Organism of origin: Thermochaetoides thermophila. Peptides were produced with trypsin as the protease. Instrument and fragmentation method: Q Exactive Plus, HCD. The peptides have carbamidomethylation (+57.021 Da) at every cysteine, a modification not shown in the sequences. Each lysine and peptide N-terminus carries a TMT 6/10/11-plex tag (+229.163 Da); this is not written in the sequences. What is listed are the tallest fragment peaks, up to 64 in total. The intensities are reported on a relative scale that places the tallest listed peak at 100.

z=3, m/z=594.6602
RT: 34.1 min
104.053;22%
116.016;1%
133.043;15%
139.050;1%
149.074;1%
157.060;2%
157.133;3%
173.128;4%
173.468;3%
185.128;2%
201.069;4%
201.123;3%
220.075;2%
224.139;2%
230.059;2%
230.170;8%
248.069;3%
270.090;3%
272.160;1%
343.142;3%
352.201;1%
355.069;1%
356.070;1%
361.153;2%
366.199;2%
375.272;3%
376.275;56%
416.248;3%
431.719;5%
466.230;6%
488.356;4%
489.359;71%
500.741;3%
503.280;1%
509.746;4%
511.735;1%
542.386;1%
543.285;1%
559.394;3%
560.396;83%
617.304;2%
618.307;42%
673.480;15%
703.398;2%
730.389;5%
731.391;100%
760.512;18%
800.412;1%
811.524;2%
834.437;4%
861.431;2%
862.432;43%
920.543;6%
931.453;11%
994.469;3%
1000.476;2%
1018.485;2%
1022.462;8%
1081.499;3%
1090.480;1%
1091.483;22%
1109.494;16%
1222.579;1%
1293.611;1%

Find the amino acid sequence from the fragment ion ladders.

Charge 3+ and m/z 594.6602 put the neutral mass of the precursor at 1780.959 Da.

In the y series, reading runs from the C-terminus and begins at water plus a proton (19.018):
y1 376.275: +357.257 = K(+229.16)
y2 489.359: +113.084 = L/I
y3 560.396: +71.037 = A
y4 673.480: +113.084 = L/I
y5 760.512: +87.032 = S
y6 920.543: +160.031 = C(+57.02)
Remainder from the last y ion to MH+: 861.42 = a stretch of undetermined residues

b series, N-terminal residue first, counted from a proton (1.007):
b1 416.248: +415.241 = W with the terminal +229.16
b2 503.280: +87.032 = S
b3 618.307: +115.027 = D
b4 731.391: +113.084 = L/I
b5 862.432: +131.041 = M
b6 1022.462: +160.030 = C(+57.02)
b7 1109.494: +87.032 = S
b8 1222.579: +113.085 = L/I
b9 1293.611: +71.032 = A
Whole peptide (MH+, less water) minus the last b ion: 470.34 = a gap that fits K(+229.16) + L/I (order open)

The spectrum is assigned to WSDLMCSLALK, calculated mass 1780.962 Da. Note that the steps do not separate L from I.

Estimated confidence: firm
What each peak is:
y(1)	376.275
y(2)	489.359
y(3)	560.396
y(4)	673.480
y(5)	760.512
y(6)	920.543
b(1)	416.248
b(2)	503.280
b(3)	618.307
b(4)	731.391
b(5)	862.432
b(6)	1022.462
b(7)	1109.494
b(8)	1222.579
b(9)	1293.611
y(3)-H2O	542.386
b(7)-H2O	1091.483
a(4)	703.398
a(5)	834.437
a(6)	994.469
a(7)	1081.499
int. LA-CO	157.133
int. SL-CO	173.128
int. LA	185.128
int. SL	201.123
int. CS-CO	220.075
int. CS-H2O	230.059
int. CS	248.069
int. SLA	272.160
int. CSL-H2O	343.142
int. CSL	361.153
immonium M	104.053
immonium C(cam)	133.043
intact tag	230.170